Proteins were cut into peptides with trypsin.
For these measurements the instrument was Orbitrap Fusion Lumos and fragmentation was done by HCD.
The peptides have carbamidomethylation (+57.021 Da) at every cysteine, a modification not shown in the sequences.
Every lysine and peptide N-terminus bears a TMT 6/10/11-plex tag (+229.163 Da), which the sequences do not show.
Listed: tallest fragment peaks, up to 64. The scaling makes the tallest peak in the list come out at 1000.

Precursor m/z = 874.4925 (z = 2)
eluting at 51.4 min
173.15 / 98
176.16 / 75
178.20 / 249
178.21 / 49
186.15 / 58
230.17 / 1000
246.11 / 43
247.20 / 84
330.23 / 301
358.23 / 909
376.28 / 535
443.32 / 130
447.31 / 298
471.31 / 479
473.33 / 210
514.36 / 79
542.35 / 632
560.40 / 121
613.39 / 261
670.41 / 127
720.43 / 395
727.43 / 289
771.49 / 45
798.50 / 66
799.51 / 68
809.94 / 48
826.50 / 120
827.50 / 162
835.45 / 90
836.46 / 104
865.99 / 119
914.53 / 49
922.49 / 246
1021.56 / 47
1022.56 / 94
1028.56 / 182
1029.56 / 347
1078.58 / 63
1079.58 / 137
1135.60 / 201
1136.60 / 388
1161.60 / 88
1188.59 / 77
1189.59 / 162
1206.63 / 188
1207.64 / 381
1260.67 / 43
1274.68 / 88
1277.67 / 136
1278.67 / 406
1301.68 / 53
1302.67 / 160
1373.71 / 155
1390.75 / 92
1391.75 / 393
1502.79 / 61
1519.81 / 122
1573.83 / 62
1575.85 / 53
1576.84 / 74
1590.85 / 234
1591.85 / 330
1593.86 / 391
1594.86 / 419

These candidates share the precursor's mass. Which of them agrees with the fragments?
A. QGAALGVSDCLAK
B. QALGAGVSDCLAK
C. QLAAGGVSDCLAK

Chosen: C (QLAAGGVSDCLAK).

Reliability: 99%
Ion assignments:
376.28	y1+ +K
447.31	y2+ +A
560.40	y3+ +L
720.43	y4+ +C
835.45	y5+ +D
922.49	y6+ +S
1021.56	y7+ +V
1078.58	y8+ +G
1135.60	y9+ +G
1206.63	y10+ +A
1277.67	y11+ +A
1390.75	y12+ +L
358.23	b1+ +Q
471.31	b2+ +L
542.35	b3+ +A
613.39	b4+ +A
670.41	b5+ +G
727.43	b6+ +G
826.50	b7+ +V
1028.56	b9+ +SD
1188.59	b10+ +C
1301.68	b11+ +L
330.23	a1+
443.32	a2+
514.36	a3+
798.50	a7+
230.17	whole tag
799.51	a7+ 13C